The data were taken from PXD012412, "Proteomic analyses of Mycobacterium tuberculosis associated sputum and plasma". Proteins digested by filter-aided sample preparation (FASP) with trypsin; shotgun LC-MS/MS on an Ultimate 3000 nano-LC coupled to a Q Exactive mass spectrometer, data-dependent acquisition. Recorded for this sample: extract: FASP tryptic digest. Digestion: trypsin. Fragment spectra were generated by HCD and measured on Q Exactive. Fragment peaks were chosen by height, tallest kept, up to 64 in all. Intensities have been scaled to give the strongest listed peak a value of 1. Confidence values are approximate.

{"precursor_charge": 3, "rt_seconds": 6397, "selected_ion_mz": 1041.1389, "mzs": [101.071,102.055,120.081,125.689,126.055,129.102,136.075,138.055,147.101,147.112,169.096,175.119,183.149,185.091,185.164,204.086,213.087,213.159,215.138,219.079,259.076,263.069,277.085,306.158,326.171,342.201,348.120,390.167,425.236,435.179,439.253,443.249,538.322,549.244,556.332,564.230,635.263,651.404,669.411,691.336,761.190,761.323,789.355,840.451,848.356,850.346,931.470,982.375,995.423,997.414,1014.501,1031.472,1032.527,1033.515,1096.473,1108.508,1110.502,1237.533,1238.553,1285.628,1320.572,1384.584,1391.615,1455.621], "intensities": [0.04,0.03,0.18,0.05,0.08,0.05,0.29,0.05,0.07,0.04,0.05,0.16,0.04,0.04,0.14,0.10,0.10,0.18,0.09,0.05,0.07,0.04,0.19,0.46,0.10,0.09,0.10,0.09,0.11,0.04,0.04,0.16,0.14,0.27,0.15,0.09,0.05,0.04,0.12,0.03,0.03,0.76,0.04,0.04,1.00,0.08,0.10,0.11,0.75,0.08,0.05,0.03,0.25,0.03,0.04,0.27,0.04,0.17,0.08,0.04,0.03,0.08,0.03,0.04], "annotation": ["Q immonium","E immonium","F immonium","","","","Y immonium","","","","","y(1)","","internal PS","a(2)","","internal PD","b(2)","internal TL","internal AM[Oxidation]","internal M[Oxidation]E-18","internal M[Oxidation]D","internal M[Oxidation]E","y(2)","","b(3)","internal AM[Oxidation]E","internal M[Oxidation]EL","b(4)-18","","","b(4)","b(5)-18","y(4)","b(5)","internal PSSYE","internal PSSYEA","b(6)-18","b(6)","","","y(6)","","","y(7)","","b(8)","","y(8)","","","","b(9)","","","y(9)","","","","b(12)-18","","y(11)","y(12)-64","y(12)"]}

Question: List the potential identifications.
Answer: VIETLLM[Oxidation]DTPSSYEAAM[Oxidation]ELFSPDQDMR
Match probability: 0.99

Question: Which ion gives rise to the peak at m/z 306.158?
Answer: The m/z 306.158 peak is y(2), meaning the last 2 residues (MR), charge 1+.

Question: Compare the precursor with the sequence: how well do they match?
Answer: Calc. m/z 1041.1399, error -0.9 ppm.

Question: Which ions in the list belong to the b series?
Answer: b2, b3, b4, b5, b6, b8 and b9.

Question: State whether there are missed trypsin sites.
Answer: None.